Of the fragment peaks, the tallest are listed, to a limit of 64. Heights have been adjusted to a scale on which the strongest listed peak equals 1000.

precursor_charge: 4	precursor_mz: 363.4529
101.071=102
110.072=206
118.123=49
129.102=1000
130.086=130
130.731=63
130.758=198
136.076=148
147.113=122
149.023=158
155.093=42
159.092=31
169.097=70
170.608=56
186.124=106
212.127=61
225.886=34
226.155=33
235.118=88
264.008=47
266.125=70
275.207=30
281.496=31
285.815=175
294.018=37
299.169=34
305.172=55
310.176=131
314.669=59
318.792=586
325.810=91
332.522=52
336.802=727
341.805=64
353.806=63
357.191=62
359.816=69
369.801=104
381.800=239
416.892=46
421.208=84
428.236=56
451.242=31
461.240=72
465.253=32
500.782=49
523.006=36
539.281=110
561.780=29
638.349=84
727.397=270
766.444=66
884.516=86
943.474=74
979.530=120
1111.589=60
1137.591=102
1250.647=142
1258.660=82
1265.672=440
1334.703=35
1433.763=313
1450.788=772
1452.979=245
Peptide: GKHQPHKVTQYK, very strong, 99%
Monoisotopic mass: 1449.7841 Da; Mass error: -1.1 ppm; Intensity explained: 43%; Cleavages seen: 7 of 11; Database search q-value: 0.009; Precursor neutral mass: 1449.782 Da; Residues whose order the peaks leave open: G1-K2, H3-Q4, P5-H6, T9-Q10
Peak assignments:
ion	m/z
imm Q	101.071
imm H	110.072
y1-H2O+	129.102
y1-NH3+	130.086
imm Y	136.076
y1+	147.113
b2-NH3+	169.097
b2+	186.124
b3-H2O+	305.172
y2+	310.176
y3-NH3+	421.208
b4+	451.242
y8++	500.782
y4+	539.281
y5+	638.349
y6+	766.444
y9-NH3+	1111.589
y10+	1265.672
prec+	1450.788

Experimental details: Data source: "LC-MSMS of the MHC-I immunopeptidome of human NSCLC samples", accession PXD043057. The sample was obtained from Homo sapiens. Experimental condition: material: lung tumor tissue; clinical group: non-small cell lung carcinoma; extract: MHC class I immunoprecipitation (W6/32), eluted peptides. No protease was used to prepare these peptides. What were the spectra measured on? orbitrap.